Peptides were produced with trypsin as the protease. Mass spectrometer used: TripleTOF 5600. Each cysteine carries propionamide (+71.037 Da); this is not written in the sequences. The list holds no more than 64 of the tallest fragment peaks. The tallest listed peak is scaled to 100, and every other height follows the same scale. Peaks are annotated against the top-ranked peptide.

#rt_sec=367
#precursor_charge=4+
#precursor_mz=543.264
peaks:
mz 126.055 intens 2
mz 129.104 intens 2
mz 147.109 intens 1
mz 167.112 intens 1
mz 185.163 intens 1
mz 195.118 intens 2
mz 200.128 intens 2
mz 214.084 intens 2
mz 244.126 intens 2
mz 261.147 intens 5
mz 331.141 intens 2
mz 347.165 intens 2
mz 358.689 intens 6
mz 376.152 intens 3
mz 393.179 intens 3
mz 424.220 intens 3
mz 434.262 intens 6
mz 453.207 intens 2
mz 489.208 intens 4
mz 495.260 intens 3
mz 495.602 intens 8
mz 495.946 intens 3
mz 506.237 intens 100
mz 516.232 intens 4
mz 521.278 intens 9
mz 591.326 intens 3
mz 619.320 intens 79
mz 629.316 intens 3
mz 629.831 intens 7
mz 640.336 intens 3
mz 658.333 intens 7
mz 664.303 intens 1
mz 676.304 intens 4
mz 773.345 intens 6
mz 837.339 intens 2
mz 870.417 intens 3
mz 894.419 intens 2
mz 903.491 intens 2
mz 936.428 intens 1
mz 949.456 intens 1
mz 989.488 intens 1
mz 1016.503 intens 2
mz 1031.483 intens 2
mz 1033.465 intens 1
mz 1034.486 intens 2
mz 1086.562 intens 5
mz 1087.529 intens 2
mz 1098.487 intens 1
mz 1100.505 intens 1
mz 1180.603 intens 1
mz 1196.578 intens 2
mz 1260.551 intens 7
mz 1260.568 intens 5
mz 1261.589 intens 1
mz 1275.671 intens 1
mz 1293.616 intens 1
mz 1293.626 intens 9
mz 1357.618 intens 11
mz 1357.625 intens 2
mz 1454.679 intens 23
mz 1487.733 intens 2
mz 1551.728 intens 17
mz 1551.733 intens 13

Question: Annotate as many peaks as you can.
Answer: 424.22: y3 +YNK; 521.28: y4 +P; 658.33: y5 +H; 773.35: y6 +D; 1260.57: y10; 1357.62: y11 +P; 453.21: y11+++; 1454.68: y12 +P; 1551.73: y13 +P; 506.24: b4; 619.32: b5 +I; 358.69: b6++ +P; 244.13: y2-NH3; 1196.58: y10-CH4SO; 1293.63: y11-CH4SO; 1487.73: y13-CH4SO; 489.21: b4-NH3; 495.26: b9-H2O++; 591.33: a5

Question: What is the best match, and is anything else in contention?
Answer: RSFDIPPPPM[+15.9949]DKDHPYNK
Estimated probability: 99%

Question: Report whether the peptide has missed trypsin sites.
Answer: 2, after R1 and K12.

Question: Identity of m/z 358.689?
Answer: m/z 358.689 represents b6++, namely the first 6 residues (RSFDIP), charge 2+.

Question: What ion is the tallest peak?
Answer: m/z 506.237 is b4: the first 4 residues (RSFD), charge 1+.

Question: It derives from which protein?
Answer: Phosphoglycerate mutase (pgam2, A0A8P4GI10), residues 118 to 135.